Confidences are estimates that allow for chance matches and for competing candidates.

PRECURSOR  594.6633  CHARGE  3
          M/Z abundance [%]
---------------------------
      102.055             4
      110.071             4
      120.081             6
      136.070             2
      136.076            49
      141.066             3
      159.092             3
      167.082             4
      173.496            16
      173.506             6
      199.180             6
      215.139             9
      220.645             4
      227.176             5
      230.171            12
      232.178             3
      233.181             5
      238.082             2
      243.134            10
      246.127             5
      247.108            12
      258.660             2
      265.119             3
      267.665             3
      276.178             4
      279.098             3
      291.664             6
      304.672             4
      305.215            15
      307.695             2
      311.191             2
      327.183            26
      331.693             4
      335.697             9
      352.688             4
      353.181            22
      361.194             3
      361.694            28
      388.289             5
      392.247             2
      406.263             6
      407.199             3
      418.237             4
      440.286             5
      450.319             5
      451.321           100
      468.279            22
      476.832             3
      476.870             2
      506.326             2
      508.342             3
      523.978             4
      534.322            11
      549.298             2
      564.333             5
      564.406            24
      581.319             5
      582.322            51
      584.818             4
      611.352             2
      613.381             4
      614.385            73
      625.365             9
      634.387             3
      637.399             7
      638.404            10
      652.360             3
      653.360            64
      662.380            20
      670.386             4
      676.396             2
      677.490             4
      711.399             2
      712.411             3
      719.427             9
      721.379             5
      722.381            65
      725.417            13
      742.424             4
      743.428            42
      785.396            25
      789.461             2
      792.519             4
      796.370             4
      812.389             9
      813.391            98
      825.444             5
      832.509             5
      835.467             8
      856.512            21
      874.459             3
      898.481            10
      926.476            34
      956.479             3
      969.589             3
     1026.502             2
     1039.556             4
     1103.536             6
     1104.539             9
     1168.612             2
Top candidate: (+304.21)-YNAC(+57.02)ILEYK(+304.21) 99%
Modifications: a TMTpro tag on the N-terminus, carbamidomethylation on C4 and a TMTpro tag on K9 | Precursor mass error: +0.1 ppm | Intensity explained: 57% | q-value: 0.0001 | Source protein: DNA damage-binding protein 1 (Ddb1, Q3U1J4) | Residues: 84-92 | Protein's organism: Mus musculus | Order not fixed by the main ion series: none
Interpreted peaks: 451.32 y(1), 614.39 y(2), 307.70 y(2)²⁺, 743.43 y(3), 856.51 y(4), 969.59 y(5), 468.28 b(1), 582.32 b(2), 653.36 b(3), 813.39 b(4), 926.48 b(5), 1039.56 b(6), 1168.61 b(7), 725.42 y(3)-H2O, 796.37 b(4)-NH3, 440.29 a(1), 625.37 a(3), 785.40 a(4), 898.48 a(5), 199.18 internal-IL-CO, 215.14 internal-LE-CO, 227.18 internal-IL, 243.13 internal-LE, 102.06 imm(E), 136.08 imm(Y), 305.22 whole tag

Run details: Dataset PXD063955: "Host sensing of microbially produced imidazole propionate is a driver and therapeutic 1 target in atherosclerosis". The origin of the sample is Mus musculus. Proteolytic enzyme: trypsin. The instrument was Orbitrap Fusion, and the fragmentation method was HCD.